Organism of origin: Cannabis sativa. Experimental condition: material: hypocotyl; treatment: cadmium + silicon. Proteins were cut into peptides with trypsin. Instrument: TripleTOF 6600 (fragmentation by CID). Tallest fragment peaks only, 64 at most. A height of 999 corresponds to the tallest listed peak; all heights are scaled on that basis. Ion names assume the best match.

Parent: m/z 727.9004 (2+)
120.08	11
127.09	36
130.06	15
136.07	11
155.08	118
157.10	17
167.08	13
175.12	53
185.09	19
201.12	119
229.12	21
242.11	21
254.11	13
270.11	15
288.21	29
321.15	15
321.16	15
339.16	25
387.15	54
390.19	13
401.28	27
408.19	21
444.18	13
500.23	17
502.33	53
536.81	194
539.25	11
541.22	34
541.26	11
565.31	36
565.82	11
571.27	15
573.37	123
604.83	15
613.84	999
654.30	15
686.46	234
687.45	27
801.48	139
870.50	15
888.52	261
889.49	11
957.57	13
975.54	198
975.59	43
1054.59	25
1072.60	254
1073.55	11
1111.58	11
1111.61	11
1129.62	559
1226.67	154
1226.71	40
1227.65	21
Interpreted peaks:
175.12 y1
288.21 y2
401.28 y3
502.33 y4
573.37 y5
686.46 y6
801.48 y7
888.52 y8
975.54 y9
1072.60 y10
536.81 y10 2+
1129.62 y11
565.31 y11 2+
1226.67 y12
613.84 y12 2+
229.12 b2
654.30 b7
870.50 y8-H2O
1054.59 y10-H2O
1111.61 y11-H2O
604.83 y12-H2O 2+
201.12 a2
127.09 internal-PG-CO
155.08 internal-PG
167.08 internal-PS-H2O
185.09 internal-PS
242.11 internal-GPS
339.16 internal-PGPS
387.15 internal-PSSD
571.27 internal-PSSDLA
Possible sequences:
1) DLPGPSSDLATLIR (0.99)
Precursor error: +5.9 ppm
Matched intensity: 90%
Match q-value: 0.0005
Species: Cannabis sativa
Measured neutral mass: 1453.786 Da
Residues whose order the peaks leave open: D1-L2